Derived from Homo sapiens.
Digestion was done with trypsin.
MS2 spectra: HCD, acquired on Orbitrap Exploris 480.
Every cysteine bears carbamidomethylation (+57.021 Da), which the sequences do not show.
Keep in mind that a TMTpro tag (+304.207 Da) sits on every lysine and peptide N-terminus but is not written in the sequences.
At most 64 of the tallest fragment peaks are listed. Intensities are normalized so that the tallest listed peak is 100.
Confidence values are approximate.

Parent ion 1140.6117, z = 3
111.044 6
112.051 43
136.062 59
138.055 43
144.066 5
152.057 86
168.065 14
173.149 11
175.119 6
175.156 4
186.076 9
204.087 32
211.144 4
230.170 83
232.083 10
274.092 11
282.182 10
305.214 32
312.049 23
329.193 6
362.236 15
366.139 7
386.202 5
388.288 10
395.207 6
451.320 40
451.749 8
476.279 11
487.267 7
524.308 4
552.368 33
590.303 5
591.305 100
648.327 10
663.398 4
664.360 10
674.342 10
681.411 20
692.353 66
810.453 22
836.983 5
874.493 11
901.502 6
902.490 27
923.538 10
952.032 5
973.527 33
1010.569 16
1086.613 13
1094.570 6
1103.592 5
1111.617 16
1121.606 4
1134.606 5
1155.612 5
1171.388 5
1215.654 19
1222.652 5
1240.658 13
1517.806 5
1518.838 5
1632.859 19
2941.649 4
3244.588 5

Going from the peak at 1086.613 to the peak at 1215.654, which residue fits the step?
Spacing 129.041 -> glutamate (E), residue mass 129.043.

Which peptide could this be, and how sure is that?
GNDTPLALESTNTEKETSLEETK (0.99)

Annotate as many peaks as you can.
internal PL 211.144 | internal PLA 282.182 | intact tag 305.214 | b1 362.236 | y1 451.320 | b2 476.279 | internal PLALE 524.308 | y2 552.368 | b3 591.305 | y3-H2O 663.398 | a4 664.360 | b4-H2O 674.342 | y3 681.411 | b4 692.353 | y4 810.453 | y9++ 836.983 | a6 874.493 | y10++ 901.502 | b6 902.490 | y5 923.538 | y11++ 952.032 | b7 973.527 | y6 1010.569 | b8 1086.613 | y7 1111.617 | prec-H2O+++ 1134.606 | b9 1215.654 | y8-H2O 1222.652 | y8 1240.658

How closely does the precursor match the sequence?
Taking 1140.6118 as the calculated m/z, the error equals -0.1 ppm.

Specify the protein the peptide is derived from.
E3 ubiquitin-protein ligase HUWE1 (HUWE1, Q7Z6Z7), residues 1719 to 1741.

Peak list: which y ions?
y1, y2, y3, y4, y5, y6, y7, y8, y9, y10 and y11.

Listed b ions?
b1, b2, b3, b4, b6, b7, b8 and b9.